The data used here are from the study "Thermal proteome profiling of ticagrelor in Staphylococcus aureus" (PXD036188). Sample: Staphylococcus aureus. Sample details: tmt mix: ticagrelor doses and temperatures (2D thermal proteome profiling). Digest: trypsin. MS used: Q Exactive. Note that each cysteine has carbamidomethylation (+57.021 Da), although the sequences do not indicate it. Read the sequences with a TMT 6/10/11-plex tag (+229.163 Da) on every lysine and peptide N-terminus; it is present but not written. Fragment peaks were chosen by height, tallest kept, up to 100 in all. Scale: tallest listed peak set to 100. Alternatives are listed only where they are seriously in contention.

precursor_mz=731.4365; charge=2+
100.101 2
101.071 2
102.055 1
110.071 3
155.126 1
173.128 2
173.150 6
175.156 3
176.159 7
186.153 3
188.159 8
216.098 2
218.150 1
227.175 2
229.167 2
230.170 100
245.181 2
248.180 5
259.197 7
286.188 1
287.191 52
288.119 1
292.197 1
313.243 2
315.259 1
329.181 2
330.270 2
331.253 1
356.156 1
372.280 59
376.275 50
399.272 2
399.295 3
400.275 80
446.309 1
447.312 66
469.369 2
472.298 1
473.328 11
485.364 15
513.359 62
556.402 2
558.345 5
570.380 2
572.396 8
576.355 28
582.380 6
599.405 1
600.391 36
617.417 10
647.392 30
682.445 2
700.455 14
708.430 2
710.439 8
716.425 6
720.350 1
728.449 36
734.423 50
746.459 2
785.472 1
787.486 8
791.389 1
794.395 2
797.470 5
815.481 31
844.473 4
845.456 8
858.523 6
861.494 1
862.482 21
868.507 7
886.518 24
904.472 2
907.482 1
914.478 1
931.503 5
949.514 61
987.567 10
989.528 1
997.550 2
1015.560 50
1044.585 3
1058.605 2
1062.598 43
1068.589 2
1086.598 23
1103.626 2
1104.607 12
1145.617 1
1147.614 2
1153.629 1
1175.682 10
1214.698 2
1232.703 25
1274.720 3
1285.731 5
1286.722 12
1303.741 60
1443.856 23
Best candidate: GILSQSAEAK
Chance of being right: 99%
Also possible: none
PTMs: only the fixed ones | Monoisotopic mass: 1460.8604 Da | Precursor error: -1.4 ppm | Intensity explained: 80% | Backbone bonds with an ion: 9 of 9 | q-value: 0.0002 | Neutral mass: 1460.858 Da
Peak annotations:
imm(Q)	101.071
imm(E)	102.055
int SQ	216.098
int IL	227.175
cleaved tag	230.170
a1	259.197
b1	287.191
int SAE	288.119
int LSQ	329.181
a2	372.280
y1	376.275
b2	400.275
y2	447.312
a3	485.364
b3	513.359
y3-H2O	558.345
a4	572.396
y3	576.355
b4-H2O	582.380
b4	600.391
y4	647.392
a5	700.455
b5-H2O	710.439
b5	728.449
y5	734.423
a6	787.486
b6-H2O	797.470
b6	815.481
y6-H2O	844.473
y6-NH3	845.456
a7	858.523
y6	862.482
b7-H2O	868.507
b7	886.518
y7-H2O	931.503
y7	949.514
a8	987.567
b8-H2O	997.550
b8	1015.560
y8-H2O	1044.585
a9	1058.605
y8	1062.598
b9-H2O	1068.589
b9	1086.598
y9	1175.682